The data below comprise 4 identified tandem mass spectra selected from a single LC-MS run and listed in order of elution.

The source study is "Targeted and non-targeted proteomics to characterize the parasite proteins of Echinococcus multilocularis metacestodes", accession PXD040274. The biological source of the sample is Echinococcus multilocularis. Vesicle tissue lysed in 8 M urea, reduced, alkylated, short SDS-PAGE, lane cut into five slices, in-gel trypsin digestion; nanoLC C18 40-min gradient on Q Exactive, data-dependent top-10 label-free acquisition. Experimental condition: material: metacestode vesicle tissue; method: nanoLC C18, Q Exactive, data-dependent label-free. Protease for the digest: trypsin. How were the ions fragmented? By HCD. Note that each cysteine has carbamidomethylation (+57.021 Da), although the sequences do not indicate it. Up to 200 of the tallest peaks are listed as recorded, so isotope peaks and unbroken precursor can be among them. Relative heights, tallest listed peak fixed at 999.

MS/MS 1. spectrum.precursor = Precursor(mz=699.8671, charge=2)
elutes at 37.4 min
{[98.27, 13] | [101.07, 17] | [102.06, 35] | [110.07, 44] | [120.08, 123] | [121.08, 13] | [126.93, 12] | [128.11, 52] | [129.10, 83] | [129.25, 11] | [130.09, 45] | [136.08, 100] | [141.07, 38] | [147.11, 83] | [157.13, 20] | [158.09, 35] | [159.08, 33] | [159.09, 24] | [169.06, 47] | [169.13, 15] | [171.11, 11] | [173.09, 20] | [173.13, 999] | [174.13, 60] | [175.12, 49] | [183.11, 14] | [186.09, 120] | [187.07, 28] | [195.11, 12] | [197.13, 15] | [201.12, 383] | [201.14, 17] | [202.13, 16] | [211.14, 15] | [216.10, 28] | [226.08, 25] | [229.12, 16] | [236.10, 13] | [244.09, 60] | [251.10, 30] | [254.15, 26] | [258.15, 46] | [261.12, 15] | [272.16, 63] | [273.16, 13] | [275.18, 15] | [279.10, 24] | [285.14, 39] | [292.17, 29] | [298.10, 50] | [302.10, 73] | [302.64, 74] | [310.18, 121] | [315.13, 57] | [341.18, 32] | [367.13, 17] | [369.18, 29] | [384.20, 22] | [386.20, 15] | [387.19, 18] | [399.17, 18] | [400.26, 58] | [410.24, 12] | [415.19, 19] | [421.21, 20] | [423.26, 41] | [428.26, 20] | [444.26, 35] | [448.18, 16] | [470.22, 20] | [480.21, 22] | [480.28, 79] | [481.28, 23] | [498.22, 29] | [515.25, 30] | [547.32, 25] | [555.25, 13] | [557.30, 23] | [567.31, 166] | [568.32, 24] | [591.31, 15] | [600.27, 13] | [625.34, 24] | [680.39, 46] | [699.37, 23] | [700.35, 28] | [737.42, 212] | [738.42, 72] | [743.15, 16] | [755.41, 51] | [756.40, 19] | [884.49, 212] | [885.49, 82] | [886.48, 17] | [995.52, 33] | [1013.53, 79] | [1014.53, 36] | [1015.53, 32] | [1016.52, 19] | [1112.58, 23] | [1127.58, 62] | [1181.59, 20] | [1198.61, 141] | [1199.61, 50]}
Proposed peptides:
  SIANEFGLSGLYK	0.99
Molecular formula: C64H99N15O20 | Monoisotopic mass: 1397.7191 Da | Error: +0.4 ppm | Intensity explained: 74% | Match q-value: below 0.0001 | Measured neutral mass: 1397.720 Da
Assigned peaks: 102.06 = imm. E, 120.08 = imm. F, 121.08 = imm. F M+1, 129.10 = y1-H2O+, 130.09 = y1-NH3+, 136.08 = imm. Y, 147.11 = y1+, 158.09 = internal AN-CO, 171.11 = internal GL, 173.13 = a2+, 174.13 = a2+ M+1, 183.11 = b2-H2O+, 186.09 = internal AN, 201.12 = b2+, 202.13 = b2+ M+1, 216.10 = internal NE-CO, 226.08 = internal NE-H2O, 244.09 = internal NE, 254.15 = b3-H2O+, 258.15 = internal GLS, 272.16 = b3+, 273.16 = b3+ M+1, 292.17 = y2-H2O+, 310.18 = y2+, 315.13 = internal ANE, 369.18 = b4-NH3+, 386.20 = b4+, 421.21 = internal SGLY, 423.26 = y3+, 448.18 = internal NEFG, 480.28 = y4+, 481.28 = y4+ M+1, 498.22 = b5-NH3+, 515.25 = b5+, 567.31 = y5+, 568.32 = y5+ M+1, 680.39 = y6+, 737.42 = y7+, 738.42 = y7+ M+1, 884.49 = y8+, 885.49 = y8+ M+1, 995.52 = y9-H2O+, 1013.53 = y9+, 1014.53 = y9+ M+1, 1127.58 = y10+, 1181.59 = y11-NH3+, 1198.61 = y11+, 1199.61 = y11+ M+1
Apparently also in the isolation window: FHVLQPNFPPYPVDTPAR, 3+, precursor 699.03. Ions: 175.12 = y1+, 384.20 = b3+, 444.26 = y4+, 625.34 = b5+, 755.41 = y7+, 1015.53 = y9+, 1112.58 = y10+

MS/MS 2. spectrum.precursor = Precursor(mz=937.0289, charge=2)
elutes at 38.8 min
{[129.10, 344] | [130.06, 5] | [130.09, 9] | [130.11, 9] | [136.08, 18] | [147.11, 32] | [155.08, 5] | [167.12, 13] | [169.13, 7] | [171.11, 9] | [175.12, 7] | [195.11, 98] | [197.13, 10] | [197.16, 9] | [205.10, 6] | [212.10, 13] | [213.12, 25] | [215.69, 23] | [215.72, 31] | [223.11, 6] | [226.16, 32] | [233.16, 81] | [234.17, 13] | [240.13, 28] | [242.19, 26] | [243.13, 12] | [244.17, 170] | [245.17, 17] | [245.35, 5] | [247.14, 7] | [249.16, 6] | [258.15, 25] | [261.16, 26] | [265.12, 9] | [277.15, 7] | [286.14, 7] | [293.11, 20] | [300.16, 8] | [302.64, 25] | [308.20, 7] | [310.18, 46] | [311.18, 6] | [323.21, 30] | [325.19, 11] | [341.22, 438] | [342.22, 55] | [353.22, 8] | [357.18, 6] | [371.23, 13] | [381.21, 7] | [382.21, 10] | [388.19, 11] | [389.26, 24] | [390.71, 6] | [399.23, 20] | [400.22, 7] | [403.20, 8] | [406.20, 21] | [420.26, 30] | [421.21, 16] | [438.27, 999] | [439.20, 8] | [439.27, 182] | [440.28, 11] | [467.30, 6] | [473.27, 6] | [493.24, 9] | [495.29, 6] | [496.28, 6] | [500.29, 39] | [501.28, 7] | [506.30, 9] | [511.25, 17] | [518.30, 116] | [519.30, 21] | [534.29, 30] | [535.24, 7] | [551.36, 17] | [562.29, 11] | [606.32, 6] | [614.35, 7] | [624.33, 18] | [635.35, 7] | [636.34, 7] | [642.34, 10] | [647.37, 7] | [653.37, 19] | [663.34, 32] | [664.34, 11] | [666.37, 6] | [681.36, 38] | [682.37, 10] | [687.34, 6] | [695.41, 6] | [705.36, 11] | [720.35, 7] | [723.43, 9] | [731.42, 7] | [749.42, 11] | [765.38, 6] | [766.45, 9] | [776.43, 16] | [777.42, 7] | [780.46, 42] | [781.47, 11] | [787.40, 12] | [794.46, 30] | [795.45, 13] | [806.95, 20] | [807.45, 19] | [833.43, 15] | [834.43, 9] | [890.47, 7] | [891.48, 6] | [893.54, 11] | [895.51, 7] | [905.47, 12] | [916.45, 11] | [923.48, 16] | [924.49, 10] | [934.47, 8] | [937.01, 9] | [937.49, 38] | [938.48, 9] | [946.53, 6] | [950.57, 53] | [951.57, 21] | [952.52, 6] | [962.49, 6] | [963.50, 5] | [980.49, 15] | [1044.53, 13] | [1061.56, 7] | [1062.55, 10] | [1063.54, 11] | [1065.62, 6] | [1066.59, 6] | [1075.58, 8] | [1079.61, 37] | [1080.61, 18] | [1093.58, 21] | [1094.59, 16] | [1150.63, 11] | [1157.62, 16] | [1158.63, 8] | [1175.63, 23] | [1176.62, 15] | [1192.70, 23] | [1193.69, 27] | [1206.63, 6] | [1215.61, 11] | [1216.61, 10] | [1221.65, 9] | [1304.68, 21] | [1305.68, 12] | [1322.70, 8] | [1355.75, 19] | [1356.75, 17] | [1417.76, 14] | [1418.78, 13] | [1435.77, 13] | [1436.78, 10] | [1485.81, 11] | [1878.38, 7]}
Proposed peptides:
  FLKEYLEGLGATIPPPK	0.99
Molecular formula: C90H141N19O24 | Monoisotopic mass: 1872.0397 Da | Error: +1.9 ppm | Intensity explained: 80% | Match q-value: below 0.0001 | Measured neutral mass: 1872.043 Da
Assigned peaks: 129.10 = y1-H2O+, 130.09 = y1-NH3+, 130.11 = y1-H2O+ M+1, 136.08 = imm. Y, 147.11 = y1+, 167.12 = internal PP-CO, 171.11 = internal GL, 195.11 = internal PP, 226.16 = y2-H2O+, 233.16 = a2+, 234.17 = a2+ M+1, 240.13 = internal KE-H2O, 242.19 = internal LK, 243.13 = internal LE, 244.17 = y2+, 245.17 = y2+ M+1, 249.16 = internal YL-CO, 258.15 = internal KE, 261.16 = b2+, 265.12 = internal EY-CO, 277.15 = internal YL, 293.11 = internal EY, 300.16 = internal LEG, 308.20 = internal IPP, 323.21 = y3-H2O+, 341.22 = y3+, 342.22 = y3+ M+1, 357.18 = internal EGLG, 388.19 = internal EYL-H2O, 389.26 = b3+, 403.20 = internal KEY-H2O, 406.20 = internal EYL, 420.26 = y4-H2O+, 421.21 = internal KEY, 438.27 = y4+, 439.27 = y4+ M+1, 440.28 = y4+ M+2, 500.29 = b4-H2O+, 518.30 = b4+, 519.30 = b4+ M+1, 534.29 = internal LKEY, 535.24 = internal EYLE, 551.36 = y5+, 653.37 = a5+, 663.34 = b5-H2O+, 664.34 = b5-H2O+ M+1, 681.36 = b5+, 682.37 = b5+ M+1, 723.43 = y7+, 776.43 = b6-H2O+, 777.42 = b6-NH3+, 780.46 = y8+, 781.47 = y8+ M+1, 806.95 = y15++, 807.45 = y15++ M+1, 893.54 = y9+, 905.47 = b7-H2O+, 923.48 = b7+, 950.57 = y10+, 951.57 = y10+ M+1, 962.49 = b8-H2O+, 963.50 = b8-H2O+ M+1, 1075.58 = b9-H2O+, 1079.61 = y11+, 1080.61 = y11+ M+1, 1093.58 = b9+, 1094.59 = b9+ M+1, 1150.63 = b10+, 1192.70 = y12+, 1221.65 = b11+, 1304.68 = b12-H2O+, 1305.68 = b12-H2O+ M+1, 1322.70 = b12+, 1355.75 = y13+, 1356.75 = y13+ M+1, 1417.76 = b13-H2O+, 1435.77 = b13+, 1436.78 = b13+ M+1

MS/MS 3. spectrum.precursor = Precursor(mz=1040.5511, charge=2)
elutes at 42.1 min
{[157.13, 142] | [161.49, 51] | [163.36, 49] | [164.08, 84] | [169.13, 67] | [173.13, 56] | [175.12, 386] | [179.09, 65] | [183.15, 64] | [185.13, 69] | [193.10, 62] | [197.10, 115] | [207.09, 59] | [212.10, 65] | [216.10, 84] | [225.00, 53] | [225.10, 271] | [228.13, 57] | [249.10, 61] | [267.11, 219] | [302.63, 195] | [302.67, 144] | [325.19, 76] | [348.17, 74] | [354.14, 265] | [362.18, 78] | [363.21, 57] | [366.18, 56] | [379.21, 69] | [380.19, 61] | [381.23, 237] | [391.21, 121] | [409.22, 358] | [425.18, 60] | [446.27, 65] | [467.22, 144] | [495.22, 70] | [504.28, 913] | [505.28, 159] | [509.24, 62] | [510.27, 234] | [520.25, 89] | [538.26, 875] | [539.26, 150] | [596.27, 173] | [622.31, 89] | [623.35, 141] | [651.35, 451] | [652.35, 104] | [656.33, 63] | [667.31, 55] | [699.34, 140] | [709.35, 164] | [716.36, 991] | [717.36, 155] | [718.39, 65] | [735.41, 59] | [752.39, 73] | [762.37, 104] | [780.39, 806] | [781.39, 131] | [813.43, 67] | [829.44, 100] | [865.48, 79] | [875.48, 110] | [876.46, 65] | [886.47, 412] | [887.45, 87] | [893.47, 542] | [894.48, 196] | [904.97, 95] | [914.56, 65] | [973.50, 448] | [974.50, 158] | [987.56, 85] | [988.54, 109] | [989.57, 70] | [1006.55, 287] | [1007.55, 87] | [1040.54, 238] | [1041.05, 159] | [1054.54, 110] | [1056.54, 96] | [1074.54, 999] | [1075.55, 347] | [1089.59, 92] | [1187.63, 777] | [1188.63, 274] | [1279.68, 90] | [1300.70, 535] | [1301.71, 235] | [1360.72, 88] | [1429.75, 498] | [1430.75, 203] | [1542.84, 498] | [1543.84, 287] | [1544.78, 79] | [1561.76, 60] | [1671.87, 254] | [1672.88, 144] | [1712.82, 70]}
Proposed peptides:
  ALSHELELLTSGIPDSLER	0.99
Molecular formula: C90H150N24O32 | Monoisotopic mass: 2079.0848 Da | Error: +1.4 ppm | Intensity explained: 81% | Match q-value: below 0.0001 | Measured neutral mass: 2079.088 Da
Assigned peaks: 157.13 = a2+, 175.12 = y1+, 185.13 = b2+, 197.10 = internal SH-CO, 207.09 = internal SH-H2O, 225.10 = internal SH, 249.10 = internal HE-H2O, 267.11 = internal HE, 354.14 = internal SHE, 362.18 = internal HEL-H2O, 380.19 = internal HEL, 381.23 = a4+, 391.21 = b4-H2O+, 409.22 = b4+, 467.22 = internal LSHE, 504.28 = y4+, 505.28 = y4+ M+1, 509.24 = internal HELE, 510.27 = a5+, 520.25 = b5-H2O+, 538.26 = b5+, 539.26 = b5+ M+1, 623.35 = a6+, 651.35 = b6+, 652.35 = b6+ M+1, 699.34 = y6-NH3+, 716.36 = y6+, 717.36 = y6+ M+1, 752.39 = a7+, 762.37 = b7-H2O+, 780.39 = b7+, 781.39 = b7+ M+1, 829.44 = y7+, 865.48 = a8+, 886.47 = y8+, 893.47 = b8+, 894.48 = b8+ M+1, 904.97 = y16++, 973.50 = y9+, 974.50 = y9+ M+1, 988.54 = b9-H2O+, 1006.55 = b9+, 1007.55 = b9+ M+1, 1056.54 = y10-H2O+, 1074.54 = y10+, 1075.55 = y10+ M+1, 1089.59 = b10-H2O+, 1187.63 = y11+, 1188.63 = y11+ M+1, 1300.70 = y12+, 1301.71 = y12+ M+1, 1429.75 = y13+, 1430.75 = y13+ M+1, 1542.84 = y14+, 1543.84 = y14+ M+1, 1671.87 = y15+, 1672.88 = y15+ M+1

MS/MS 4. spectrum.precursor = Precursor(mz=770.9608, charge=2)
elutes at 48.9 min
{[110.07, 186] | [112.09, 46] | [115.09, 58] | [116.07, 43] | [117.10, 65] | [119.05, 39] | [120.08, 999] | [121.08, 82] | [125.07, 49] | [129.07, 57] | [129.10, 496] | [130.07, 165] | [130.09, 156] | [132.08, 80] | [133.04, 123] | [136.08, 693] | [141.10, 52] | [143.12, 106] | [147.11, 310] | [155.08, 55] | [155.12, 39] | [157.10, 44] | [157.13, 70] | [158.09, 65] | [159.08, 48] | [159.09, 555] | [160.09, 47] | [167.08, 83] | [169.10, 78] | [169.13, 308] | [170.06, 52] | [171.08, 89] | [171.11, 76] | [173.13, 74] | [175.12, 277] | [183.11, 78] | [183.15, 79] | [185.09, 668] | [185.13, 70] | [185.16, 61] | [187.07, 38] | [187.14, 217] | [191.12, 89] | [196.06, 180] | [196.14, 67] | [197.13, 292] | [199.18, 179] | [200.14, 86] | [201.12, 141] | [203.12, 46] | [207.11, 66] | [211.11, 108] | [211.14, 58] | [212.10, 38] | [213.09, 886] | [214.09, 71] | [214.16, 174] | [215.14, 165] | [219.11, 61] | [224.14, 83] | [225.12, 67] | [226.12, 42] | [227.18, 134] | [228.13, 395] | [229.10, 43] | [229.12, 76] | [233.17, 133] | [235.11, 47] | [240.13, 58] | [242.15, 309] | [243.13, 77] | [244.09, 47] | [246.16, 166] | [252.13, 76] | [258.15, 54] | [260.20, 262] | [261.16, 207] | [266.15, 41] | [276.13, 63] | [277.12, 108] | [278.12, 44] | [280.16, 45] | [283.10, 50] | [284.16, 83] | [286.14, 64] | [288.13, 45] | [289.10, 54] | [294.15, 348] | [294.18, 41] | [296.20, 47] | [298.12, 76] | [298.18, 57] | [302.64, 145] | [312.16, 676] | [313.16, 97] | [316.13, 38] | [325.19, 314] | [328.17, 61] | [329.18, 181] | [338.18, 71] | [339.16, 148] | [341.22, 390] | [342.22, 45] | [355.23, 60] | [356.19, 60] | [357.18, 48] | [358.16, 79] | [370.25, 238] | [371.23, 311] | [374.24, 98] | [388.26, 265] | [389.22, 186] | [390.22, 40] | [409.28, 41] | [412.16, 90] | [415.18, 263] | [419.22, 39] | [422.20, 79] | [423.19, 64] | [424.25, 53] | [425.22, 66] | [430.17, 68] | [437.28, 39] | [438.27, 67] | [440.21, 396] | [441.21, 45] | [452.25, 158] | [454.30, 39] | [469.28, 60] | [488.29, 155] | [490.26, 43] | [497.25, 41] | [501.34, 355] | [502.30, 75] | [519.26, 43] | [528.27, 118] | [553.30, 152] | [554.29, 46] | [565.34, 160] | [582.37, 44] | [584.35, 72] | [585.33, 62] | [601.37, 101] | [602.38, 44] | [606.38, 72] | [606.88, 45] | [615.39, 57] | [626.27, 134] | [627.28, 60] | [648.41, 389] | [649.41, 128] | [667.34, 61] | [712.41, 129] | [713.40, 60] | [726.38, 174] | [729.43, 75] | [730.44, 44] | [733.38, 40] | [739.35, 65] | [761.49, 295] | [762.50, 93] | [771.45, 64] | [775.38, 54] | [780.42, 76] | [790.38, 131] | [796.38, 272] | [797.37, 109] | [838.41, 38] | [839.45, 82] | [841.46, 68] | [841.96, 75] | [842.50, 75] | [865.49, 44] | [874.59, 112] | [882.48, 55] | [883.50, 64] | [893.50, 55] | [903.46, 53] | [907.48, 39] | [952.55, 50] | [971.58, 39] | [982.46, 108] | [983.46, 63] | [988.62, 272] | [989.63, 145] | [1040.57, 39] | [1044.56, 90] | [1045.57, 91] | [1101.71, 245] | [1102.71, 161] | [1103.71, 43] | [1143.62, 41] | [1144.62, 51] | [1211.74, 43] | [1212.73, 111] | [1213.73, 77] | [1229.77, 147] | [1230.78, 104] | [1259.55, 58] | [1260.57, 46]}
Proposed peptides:
  DPVQLNLLFIQLK	0.99
Molecular formula: C73H121N17O19 | Monoisotopic mass: 1539.9025 Da | Error: +3.0 ppm | Intensity explained: 44% | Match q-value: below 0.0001 | Measured neutral mass: 1539.907 Da
Assigned peaks: 120.08 = imm. F, 121.08 = imm. F M+1, 129.10 = y1-H2O+, 130.09 = y1-NH3+, 147.11 = y1+, 185.09 = a2+, 213.09 = b2+, 214.09 = b2+ M+1, 260.20 = y2+, 284.16 = a3+, 294.15 = b3-H2O+, 312.16 = b3+, 313.16 = b3+ M+1, 325.19 = internal PVQ, 341.22 = internal VQL, 342.22 = internal VQL M+1, 355.23 = internal IQL, 356.19 = internal QLN, 370.25 = y3-H2O+, 371.23 = y3-NH3+, 374.24 = internal LLF, 388.26 = y3+, 389.22 = internal FIQ, 390.22 = internal FIQ M+1, 422.20 = b4-H2O+, 423.19 = b4-NH3+, 438.27 = internal PVQL, 440.21 = b4+, 454.30 = internal LNLL, 469.28 = internal QLNL, 488.29 = internal NLLF, 501.34 = y4+, 502.30 = internal LFIQ, 553.30 = b5+, 615.39 = y10++, 648.41 = y5+, 649.41 = y5+ M+1, 667.34 = b6+, 761.49 = y6+, 762.50 = y6+ M+1, 780.42 = b7+, 971.58 = y8-NH3+, 988.62 = y8+, 989.63 = y8+ M+1, 1040.57 = b9+, 1101.71 = y9+, 1102.71 = y9+ M+1, 1103.71 = y9+ M+2, 1212.73 = y10-NH3+, 1213.73 = y10-NH3+ M+1, 1229.77 = y10+, 1230.78 = y10+ M+1